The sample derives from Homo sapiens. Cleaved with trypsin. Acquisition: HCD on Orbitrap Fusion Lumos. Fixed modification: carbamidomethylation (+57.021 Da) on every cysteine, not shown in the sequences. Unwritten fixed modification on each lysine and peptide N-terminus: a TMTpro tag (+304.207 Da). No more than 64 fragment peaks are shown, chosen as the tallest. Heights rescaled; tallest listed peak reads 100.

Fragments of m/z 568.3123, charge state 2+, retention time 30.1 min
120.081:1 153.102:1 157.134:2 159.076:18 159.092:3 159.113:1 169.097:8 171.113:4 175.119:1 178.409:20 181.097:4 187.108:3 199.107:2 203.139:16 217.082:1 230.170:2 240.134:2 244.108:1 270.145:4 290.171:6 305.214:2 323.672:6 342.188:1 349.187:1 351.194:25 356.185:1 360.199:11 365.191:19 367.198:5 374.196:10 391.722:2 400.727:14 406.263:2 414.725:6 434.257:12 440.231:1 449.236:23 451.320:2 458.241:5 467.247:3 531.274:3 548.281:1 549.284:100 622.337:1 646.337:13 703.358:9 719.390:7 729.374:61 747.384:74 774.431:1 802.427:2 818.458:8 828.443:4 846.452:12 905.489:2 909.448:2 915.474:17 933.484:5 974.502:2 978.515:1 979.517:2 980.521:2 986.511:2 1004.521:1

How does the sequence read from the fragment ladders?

The precursor is at m/z 568.3123, its charge is 2+, and its neutral mass is 1134.610 Da.

The b ions, taken from the N-terminus, build up from a proton (1.007):
b1 434.257: +433.250 = E with the terminal +304.21
b2 549.284: +115.027 = D
b3 646.337: +97.053 = P
b4 747.384: +101.047 = T
b5 846.452: +99.068 = V
b6 933.484: +87.032 = S
b7 1004.521: +71.037 = A
Delta (MH+ - H2O - last b): 113.09 = L/I

Peptide: EDPTVSAL | calculated mass: 1134.609 Da. The steps do not tell L from I, so the letters chosen there are not shown by the ladders.

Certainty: 99%
Ion assignments: b2 = 549.284 | b4 = 747.384 | b4-H2O = 729.374 | internal SA = 159.076 | b6-H2O = 915.474 | y2 = 203.139 | b3 = 646.337 | b5 = 846.452 | b1 = 434.257 | a5 = 818.458 | internal VS-H2O = 169.097 | a4 = 719.390 | y3 = 290.171 | b6 = 933.484 | internal PT-H2O = 181.097 | b5-H2O = 828.443 | internal PT-CO = 171.113 | internal VS = 187.108 | b2-H2O = 531.274 | cleaved tag = 305.214 | a1 = 406.263 | a6 = 905.489 | b7-H2O = 986.511 | internal PT = 199.107 | b7 = 1004.521 | internal VS-CO = 159.113